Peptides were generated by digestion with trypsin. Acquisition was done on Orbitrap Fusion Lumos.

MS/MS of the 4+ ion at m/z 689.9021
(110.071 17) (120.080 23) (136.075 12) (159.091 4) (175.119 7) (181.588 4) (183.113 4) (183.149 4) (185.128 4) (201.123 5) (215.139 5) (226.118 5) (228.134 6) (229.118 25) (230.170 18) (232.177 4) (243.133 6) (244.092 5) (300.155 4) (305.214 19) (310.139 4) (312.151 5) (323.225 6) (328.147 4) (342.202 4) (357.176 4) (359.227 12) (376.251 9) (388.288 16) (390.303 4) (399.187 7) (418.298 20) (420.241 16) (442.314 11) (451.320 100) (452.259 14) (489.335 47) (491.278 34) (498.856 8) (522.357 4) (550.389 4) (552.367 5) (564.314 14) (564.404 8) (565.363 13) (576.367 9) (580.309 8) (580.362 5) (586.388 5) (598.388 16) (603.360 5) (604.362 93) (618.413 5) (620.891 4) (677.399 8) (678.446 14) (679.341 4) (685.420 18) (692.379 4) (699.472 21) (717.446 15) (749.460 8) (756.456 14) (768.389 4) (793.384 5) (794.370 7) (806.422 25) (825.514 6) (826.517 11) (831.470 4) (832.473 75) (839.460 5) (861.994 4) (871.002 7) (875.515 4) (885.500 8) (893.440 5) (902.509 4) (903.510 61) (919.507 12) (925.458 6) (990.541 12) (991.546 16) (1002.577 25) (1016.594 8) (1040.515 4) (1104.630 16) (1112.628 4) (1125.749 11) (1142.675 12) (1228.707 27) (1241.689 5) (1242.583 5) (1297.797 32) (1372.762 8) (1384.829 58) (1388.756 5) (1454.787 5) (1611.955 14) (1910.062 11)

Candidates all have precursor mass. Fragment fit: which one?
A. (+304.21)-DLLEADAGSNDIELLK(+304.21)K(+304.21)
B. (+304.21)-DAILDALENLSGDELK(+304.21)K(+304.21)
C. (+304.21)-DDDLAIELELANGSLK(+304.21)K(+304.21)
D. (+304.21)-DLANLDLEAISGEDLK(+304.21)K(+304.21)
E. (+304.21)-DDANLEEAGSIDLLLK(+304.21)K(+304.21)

(+304.21)-DAILDALENLSGDELK(+304.21)K(+304.21), choice B.

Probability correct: 99%
Assigned peaks: int LS-H2O (183.11); int AI (185.13); int LS (201.12); int LE-CO (215.14); int NL (228.13); int LD (229.12); int LE (243.13); int EN (244.09); int LDA (300.16); intact tag (305.21); int ILD (342.20); int LEN (357.18); b1 (420.24); y2++ (442.31); y1 (451.32); b2 (491.28); y3++ (498.86); a3 (576.37); b3 (604.36); y5++ (620.89); b4 (717.45); y8++ (749.46); b5 (832.47); y10-H2O++ (861.99); y10++ (871.00); a6 (875.52); b6-H2O (885.50); b6 (903.51); b7 (1016.59); y4 (1125.75); y6 (1297.80); b10 (1372.76); y7 (1384.83); y9 (1611.96)
Probable co-eluting peptide: (+304.21)-DALSDLALHFLNK(+304.21), 3+, precursor 689.07. Ions: y2 (565.36); y3 (678.45); b5 (806.42); y4 (825.51); b6 (919.51); b7 (990.54)